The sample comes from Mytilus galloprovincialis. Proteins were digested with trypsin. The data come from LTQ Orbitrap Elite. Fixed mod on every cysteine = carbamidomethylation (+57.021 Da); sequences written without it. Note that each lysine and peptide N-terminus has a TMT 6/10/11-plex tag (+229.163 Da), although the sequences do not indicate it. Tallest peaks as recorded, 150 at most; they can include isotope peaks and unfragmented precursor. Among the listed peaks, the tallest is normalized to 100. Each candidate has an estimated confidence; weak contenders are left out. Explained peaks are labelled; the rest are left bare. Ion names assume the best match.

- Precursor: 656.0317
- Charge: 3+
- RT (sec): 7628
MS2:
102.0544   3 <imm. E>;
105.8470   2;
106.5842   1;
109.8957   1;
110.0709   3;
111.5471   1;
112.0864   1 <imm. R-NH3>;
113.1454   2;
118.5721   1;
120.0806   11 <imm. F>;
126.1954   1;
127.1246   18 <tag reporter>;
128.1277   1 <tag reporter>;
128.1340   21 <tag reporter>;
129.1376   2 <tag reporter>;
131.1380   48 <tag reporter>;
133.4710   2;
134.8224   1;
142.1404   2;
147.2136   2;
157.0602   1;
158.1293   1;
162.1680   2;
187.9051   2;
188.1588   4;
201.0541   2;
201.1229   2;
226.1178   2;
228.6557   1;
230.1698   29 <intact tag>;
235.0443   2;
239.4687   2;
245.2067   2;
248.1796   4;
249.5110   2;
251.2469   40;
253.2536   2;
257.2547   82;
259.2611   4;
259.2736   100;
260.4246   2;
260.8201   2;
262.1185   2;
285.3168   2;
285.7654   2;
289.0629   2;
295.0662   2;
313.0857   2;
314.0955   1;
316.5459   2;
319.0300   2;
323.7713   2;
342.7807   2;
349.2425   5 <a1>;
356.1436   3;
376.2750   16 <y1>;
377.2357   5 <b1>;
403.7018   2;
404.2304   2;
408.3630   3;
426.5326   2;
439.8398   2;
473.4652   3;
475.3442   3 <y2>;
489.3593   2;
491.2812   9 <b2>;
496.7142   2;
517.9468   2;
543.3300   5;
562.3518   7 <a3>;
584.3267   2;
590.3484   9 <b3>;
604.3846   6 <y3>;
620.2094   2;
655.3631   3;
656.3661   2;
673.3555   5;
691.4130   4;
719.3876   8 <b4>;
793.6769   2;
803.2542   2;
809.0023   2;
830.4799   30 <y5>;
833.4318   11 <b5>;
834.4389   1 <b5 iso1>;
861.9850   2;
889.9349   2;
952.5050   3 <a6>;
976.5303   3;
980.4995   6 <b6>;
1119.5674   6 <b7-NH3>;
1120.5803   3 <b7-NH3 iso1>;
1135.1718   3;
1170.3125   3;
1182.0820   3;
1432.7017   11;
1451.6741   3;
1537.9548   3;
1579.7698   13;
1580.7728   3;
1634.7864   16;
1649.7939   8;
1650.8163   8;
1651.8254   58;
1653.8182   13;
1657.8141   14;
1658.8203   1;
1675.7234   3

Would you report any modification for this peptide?
No, none to report.

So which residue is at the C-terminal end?
K, lysine.

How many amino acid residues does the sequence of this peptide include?
It contains 12 residues.

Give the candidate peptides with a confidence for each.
{"FNVENFRPEEVK": "99%"}